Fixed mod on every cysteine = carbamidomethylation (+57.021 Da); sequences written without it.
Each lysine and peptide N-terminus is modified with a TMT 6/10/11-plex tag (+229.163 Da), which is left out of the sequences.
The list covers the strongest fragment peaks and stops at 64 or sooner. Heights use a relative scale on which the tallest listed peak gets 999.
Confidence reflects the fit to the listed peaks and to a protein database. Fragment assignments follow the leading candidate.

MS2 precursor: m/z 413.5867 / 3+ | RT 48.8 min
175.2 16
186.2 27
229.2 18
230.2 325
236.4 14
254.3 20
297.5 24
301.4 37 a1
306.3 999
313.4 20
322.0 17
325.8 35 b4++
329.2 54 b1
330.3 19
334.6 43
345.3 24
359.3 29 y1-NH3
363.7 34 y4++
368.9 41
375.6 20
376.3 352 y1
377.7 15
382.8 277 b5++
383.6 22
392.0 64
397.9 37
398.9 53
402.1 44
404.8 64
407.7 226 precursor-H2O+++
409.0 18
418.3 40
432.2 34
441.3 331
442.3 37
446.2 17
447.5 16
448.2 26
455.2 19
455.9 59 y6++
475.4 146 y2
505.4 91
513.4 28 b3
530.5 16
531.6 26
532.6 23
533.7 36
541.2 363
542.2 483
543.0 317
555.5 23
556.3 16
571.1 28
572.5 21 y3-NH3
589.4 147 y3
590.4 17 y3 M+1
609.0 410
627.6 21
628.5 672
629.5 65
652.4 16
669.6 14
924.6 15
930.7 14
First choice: VIADNVK and a sodium ion in place of a proton (+21.982 Da), position not fixed by the fragments (confidence 0.40) / another sequence or form (confidence 0.60)

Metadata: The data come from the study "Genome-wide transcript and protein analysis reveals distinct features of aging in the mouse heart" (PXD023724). The sample comes from Mus musculus. Experimental condition: strain: Diversity Outbred; material: heart; mixed in run: 10 mice of ages 6, 12 and 18 months, both sexes. Proteolysis was carried out with trypsin. Fragmentation by CID; spectra measured on Orbitrap Fusion. The fragment scans are low resolution (about ±0.5 m/z).